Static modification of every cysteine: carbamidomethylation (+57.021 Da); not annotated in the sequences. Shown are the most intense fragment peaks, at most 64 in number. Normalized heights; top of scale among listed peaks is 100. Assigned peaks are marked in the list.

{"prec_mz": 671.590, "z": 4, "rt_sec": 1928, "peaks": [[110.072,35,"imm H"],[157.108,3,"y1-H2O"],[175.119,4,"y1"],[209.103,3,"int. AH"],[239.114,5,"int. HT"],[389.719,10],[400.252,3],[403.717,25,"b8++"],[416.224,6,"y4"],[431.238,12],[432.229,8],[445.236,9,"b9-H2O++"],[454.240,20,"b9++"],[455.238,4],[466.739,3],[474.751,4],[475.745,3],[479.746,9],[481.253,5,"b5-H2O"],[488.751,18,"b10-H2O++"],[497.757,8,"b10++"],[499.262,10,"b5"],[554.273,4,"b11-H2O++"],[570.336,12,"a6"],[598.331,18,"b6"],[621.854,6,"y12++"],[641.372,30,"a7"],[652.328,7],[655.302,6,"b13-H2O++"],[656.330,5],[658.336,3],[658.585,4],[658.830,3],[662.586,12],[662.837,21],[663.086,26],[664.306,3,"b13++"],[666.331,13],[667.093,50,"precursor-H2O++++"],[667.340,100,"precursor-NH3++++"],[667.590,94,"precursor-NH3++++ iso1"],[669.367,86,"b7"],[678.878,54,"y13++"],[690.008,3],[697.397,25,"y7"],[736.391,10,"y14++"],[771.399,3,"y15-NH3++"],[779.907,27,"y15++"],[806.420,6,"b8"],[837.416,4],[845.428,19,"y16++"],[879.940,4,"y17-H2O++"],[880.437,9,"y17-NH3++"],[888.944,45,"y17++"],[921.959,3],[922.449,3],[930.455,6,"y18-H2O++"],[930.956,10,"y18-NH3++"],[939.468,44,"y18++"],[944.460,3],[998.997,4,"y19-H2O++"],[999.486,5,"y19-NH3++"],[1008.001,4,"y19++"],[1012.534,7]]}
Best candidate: RAPSSVAHTSMSDNGGFKRPLAPSGR - 99%
PTMs: none | Matched intensity: 83% | Cleavages seen: 13 of 25 | From protein: U5 small nuclear ribonucleoprotein TSSC4 (TSSC4, Q9Y5U2) | Location: 106-131 | Taxon: Homo sapiens | Measured neutral mass: 2682.331 Da

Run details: Origin (species): Homo sapiens. The peptides result from digestion with trypsin. Tandem mass spectra were obtained by HCD.